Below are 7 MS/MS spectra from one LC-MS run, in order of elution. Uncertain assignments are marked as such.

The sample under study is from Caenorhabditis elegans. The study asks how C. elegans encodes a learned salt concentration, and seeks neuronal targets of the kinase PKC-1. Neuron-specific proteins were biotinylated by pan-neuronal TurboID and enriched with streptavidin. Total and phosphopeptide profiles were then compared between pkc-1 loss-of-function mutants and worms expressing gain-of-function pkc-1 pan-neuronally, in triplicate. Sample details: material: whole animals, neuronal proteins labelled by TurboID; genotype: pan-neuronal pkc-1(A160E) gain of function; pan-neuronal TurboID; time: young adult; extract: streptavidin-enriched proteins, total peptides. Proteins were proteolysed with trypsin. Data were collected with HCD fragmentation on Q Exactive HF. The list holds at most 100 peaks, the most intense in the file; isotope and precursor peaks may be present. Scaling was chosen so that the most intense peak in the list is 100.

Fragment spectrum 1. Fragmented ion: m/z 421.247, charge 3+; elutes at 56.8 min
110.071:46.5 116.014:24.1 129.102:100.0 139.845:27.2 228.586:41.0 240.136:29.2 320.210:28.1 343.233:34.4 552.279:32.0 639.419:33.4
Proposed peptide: PAAPGSAAPAKPVK
Confidence in the match: 0.85
Chemical formula: C57H96N16O16
Bonds covered: 4 of 13
Specificity: one end was not made by the enzyme
Fragment annotation: 129.102 y1-H2O; 240.136 b3; 320.210 y6++; 343.233 y3; 552.279 b7; 639.419 y6

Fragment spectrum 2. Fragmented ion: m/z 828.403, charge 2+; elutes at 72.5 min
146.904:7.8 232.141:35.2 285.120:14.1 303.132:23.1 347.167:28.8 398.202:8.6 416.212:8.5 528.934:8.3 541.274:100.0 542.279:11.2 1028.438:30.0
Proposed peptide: GSSAILVNNSGDPPN(deam)GR
Confidence in the match: 0.90
Chemical formula: C67H110N22O27
Bonds covered: 6 of 16
Fragment annotation: 232.141 y2; 285.120 b4-H2O; 303.132 b4; 347.167 y3; 398.202 b5-H2O; 416.212 b5; 541.274 y5; 542.279 y5 iso1; 1028.438 y10

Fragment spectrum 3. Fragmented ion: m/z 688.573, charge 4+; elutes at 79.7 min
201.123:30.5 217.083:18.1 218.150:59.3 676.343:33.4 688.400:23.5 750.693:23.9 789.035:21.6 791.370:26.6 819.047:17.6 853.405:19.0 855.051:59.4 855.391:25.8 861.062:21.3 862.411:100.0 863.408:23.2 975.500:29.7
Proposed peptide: AVESN(deam)GSQSGKPVKDC(cam)MIADC(cam)GQLKA
Confidence in the match: 0.85
Chemical formula: C111H187N33O42S3
Bonds covered: 9 of 25
Fragment annotation: 201.123 y2-NH3; 217.083 int(ES); 218.150 y2; 676.343 y6; 750.693 y21+++; 789.035 y22+++; 791.370 y7; 853.405 y15++; 861.062 y24+++; 862.411 y8; 863.408 y8 iso1; 975.500 y9

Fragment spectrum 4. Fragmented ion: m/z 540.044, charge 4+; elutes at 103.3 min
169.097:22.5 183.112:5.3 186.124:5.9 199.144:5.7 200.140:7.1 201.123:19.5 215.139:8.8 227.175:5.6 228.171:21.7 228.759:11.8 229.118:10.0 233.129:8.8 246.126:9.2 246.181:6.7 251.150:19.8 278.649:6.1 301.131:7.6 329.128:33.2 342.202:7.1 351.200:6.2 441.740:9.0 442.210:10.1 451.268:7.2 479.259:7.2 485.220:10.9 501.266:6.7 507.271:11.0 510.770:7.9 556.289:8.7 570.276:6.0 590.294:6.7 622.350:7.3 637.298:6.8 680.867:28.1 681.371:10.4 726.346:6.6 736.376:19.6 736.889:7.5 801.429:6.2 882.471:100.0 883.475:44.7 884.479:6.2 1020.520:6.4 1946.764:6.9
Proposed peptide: VKPAC(cam)LQVELHPYFTQVK
Confidence in the match: 0.90
Chemical formula: C100H157N25O26S
Bonds covered: 6 of 17
Specificity: one end was not made by the enzyme
Fragment annotation: 169.097 int(PA); 201.123 int(VE-CO); 228.171 b2; 229.118 int(VE); 246.181 y2; 251.150 int(LH); 278.649 b5++; 329.128 int(PAC(cam)); 342.202 int(VEL); 441.740 y7++; 442.210 int(PAC(cam)L); 479.259 int(VELH); 501.266 y8-H2O++; 556.289 b5; 622.350 y5; 637.298 int(PYFTQ); 680.867 y11++; 681.371 y11++ iso1; 736.376 y12-NH3++; 882.471 y7; 883.475 y7 iso1; 884.479 y7 iso2

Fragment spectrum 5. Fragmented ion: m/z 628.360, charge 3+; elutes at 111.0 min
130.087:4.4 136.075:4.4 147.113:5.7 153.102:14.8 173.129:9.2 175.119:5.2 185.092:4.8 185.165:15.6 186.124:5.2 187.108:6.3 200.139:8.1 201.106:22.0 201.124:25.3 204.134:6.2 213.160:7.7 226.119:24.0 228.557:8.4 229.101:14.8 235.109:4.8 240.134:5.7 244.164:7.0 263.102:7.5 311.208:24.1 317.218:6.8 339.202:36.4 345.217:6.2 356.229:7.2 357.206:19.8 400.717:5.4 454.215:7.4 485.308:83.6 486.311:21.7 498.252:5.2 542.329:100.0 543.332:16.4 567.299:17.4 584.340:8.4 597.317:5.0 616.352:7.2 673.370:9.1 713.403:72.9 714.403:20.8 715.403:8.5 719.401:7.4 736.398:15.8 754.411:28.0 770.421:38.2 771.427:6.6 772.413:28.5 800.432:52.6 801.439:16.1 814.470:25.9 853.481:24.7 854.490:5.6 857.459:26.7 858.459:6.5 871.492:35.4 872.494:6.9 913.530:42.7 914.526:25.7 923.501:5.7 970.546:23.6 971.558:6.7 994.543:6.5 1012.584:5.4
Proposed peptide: AK(cam)VDLSTVVLSPMPGAIK
Confidence in the match: 0.25
Other possibilities: (cam)-AKVDLSTVVLSPMPGAIK (confidence 0.25); AKVD(cam)LSTVVLSPMPGAIK (confidence 0.10)
Same sequence; the site is what is uncertain.
Fragment annotation (first sequence): 130.087 y1-NH3; 147.113 y1; 173.129 int(LS-CO); 185.092 int(SP); 185.165 int(VL-CO); 201.106 int(PM-CO); 201.124 int(LS); 213.160 int(VL); 226.119 int(PGA); 229.101 int(PM); 240.134 b2-NH3; 339.202 b3-NH3; 356.229 b3; 357.206 y7++; 400.717 y8++; 454.215 int(PMPGA); 485.308 y5; 486.311 y5 iso1; 542.329 b10++; 567.299 int(PMPGAI); 584.340 b5; 616.352 y6; 713.403 y7; 714.403 y7 iso1; 715.403 y7 iso2; 754.411 b7-H2O; 772.413 b7; 800.432 y8; 801.439 y8 iso1; 853.481 b8-H2O; 854.490 b8-H2O iso1; 871.492 b8; 872.494 b8 iso1; 913.530 y9; 914.526 y9 iso1; 970.546 b9; 1012.584 y10

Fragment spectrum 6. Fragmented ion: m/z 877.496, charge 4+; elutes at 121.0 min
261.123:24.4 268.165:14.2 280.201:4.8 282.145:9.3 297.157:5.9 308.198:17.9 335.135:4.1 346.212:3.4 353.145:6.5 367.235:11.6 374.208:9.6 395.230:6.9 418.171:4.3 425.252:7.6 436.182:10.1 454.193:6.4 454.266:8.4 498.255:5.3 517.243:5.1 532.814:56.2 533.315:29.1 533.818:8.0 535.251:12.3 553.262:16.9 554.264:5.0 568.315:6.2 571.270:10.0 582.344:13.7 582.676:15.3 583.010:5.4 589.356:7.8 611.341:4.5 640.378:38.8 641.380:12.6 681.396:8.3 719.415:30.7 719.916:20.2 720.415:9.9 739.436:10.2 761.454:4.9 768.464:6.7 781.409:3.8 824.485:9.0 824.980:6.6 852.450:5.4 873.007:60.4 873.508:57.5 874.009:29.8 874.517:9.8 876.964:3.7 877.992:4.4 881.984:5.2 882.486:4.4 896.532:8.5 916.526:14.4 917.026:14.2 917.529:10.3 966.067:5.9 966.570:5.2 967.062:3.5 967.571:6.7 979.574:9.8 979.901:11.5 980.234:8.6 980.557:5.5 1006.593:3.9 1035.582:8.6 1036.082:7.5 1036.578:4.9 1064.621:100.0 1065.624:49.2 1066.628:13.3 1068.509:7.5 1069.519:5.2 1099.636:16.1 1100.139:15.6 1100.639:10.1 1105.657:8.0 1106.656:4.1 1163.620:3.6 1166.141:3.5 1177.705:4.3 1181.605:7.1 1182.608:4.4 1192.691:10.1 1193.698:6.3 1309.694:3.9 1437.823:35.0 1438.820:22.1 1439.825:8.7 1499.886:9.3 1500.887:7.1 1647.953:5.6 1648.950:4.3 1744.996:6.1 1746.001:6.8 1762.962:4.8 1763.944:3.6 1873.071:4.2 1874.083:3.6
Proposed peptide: VN(deam)GPTTPLATDLKPAVVSPPIPYIPAGAKPPTGLR
Confidence in the match: 0.95
Chemical formula: C162H264N40O46
Bonds covered: 17 of 34
Fragment annotation: 261.123 int(PY); 268.165 int(PAV); 282.145 int(SPP); 297.157 int(PAGA); 308.198 int(PPI); 367.235 int(PAVV); 374.208 int(IPY); 395.230 int(SPPI); 425.252 int(PAGAK); 454.266 int(DLKP); 498.255 int(PLATD); 532.814 y11++; 533.315 y11++ iso1; 533.818 y11++ iso2; 553.262 b6-H2O; 554.264 b6-H2O iso1; 568.315 int(PPIPY); 571.270 b6; 582.344 y17+++; 582.676 y17+++ iso1; 583.010 y17+++ iso2; 589.356 y12++; 611.341 int(PLATDL); 640.378 y6; 641.380 y6 iso1; 681.396 int(PPIPYI); 719.415 y14++; 719.916 y14++ iso1; 720.415 y14++ iso2; 768.464 y7; 781.409 b8; 824.485 y16++; 824.980 y16++ iso1; 852.450 b9; 873.007 y17++; 873.508 y17++ iso1; 874.009 y17++ iso2; 874.517 y17++ iso3; 881.984 b18++; 882.486 b18++ iso1; 896.532 y9; 916.526 y18++; 917.026 y18++ iso1; 917.529 y18++ iso2; 966.067 y19++; 966.570 y19++ iso1; 967.571 y10; 979.574 y29+++; 979.901 y29+++ iso1; 980.234 y29+++ iso2; 1006.593 y20-H2O++; 1035.582 b21++; 1036.082 b21++ iso1; 1036.578 b21++ iso2; 1064.621 y11; 1065.624 y11 iso1; 1066.628 y11 iso2; 1068.509 b11; 1069.519 b11 iso1; 1099.636 y22++; 1100.139 y22++ iso1; 1100.639 y22++ iso2; 1177.705 y12; 1181.605 b12; 1182.608 b12 iso1; 1309.694 b13; 1437.823 y14; 1438.820 y14 iso1; 1439.825 y14 iso2; 1647.953 y16; 1648.950 y16 iso1; 1744.996 y17; 1746.001 y17 iso1; 1762.962 b18

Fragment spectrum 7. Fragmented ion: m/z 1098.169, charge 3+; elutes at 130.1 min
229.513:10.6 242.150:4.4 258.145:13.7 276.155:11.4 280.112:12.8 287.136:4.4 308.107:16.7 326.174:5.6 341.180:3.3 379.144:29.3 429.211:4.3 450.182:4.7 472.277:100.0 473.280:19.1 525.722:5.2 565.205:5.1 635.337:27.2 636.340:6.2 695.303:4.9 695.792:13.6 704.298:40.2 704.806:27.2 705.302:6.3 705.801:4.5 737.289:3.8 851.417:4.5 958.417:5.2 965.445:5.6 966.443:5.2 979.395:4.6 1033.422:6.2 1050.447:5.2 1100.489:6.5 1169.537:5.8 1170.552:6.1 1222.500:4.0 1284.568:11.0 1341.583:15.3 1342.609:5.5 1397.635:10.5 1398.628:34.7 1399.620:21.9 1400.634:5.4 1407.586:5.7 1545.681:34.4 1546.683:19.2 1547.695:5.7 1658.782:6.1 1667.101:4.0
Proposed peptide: C(cam)FAADTANQAATNAVQIFGGN(deam)GFNSEYPVEK
Confidence in the match: 0.98
Chemical formula: C143H210N38O50S
Bonds covered: 20 of 30
Fragment annotation: 242.150 int(QI); 258.145 y2-H2O; 276.155 y2; 280.112 a2; 287.136 int(TAN); 308.107 b2; 379.144 b3; 450.182 b4; 472.277 y4; 473.280 y4 iso1; 565.205 b5; 635.337 y5; 636.340 y5 iso1; 737.289 b7; 851.417 y7; 965.445 y8; 966.443 y8 iso1; 979.395 b9; 1033.422 b10-NH3; 1050.447 b10; 1169.537 y10; 1222.500 b12; 1284.568 y11; 1341.583 y12; 1398.628 y13; 1399.620 y13 iso1; 1400.634 y13 iso2; 1407.586 b14; 1545.681 y14; 1546.683 y14 iso1; 1547.695 y14 iso2; 1658.782 y15